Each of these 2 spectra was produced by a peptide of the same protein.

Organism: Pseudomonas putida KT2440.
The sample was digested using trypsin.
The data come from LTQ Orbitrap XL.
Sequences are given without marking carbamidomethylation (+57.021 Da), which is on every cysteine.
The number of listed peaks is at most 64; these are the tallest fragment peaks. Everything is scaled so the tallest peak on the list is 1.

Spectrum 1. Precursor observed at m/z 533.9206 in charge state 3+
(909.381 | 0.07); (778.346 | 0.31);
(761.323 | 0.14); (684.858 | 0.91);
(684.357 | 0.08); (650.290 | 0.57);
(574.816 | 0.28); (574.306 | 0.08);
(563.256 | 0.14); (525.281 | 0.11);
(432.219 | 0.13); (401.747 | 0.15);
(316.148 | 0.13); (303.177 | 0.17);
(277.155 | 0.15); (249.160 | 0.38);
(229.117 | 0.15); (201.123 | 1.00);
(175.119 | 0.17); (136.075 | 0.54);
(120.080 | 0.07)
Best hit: YLVSEVMQSMEQR (confidence 99%)
Annotation:
136.075,immonium Y
175.119,y1
201.123,internal EV-CO
229.117,internal EV
249.160,a2
277.155,b2
303.177,y2
316.148,internal VSE
432.219,y3
563.256,y4
650.290,y5
761.323,y6-NH3
778.346,y6
909.381,y7

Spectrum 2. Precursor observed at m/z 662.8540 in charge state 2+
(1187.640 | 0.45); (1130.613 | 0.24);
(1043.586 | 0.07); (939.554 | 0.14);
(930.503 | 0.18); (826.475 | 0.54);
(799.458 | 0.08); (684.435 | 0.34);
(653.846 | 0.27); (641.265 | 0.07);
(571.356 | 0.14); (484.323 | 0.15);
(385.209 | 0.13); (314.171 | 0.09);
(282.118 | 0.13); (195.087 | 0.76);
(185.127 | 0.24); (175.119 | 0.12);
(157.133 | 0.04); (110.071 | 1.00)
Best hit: HGSLMDLPLSVR (confidence 99%)
Annotation:
110.071,immonium H
175.119,y1
195.087,b2
282.118,b3
571.356,y5
641.265,b6
653.846,precursor-H2O++
684.435,y6
799.458,y7
930.503,y8
1043.586,y9
1130.613,y10
1187.640,y11
Another precursor seems to contribute: LAEALGDAVPLVR (2+, m/z 662.38): b2 185.127, b3 314.171, b4 385.209, y4 484.323, y8 826.475, y9 939.554

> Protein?
Probable malate:quinone oxidoreductase 1 (mqo1, Q88PU7).

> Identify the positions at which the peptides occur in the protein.
HGSLMDLPLSVR (328-339), YLVSEVMQSMEQR (359-371).

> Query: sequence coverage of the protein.
A total of 25 of 502 residues (5%).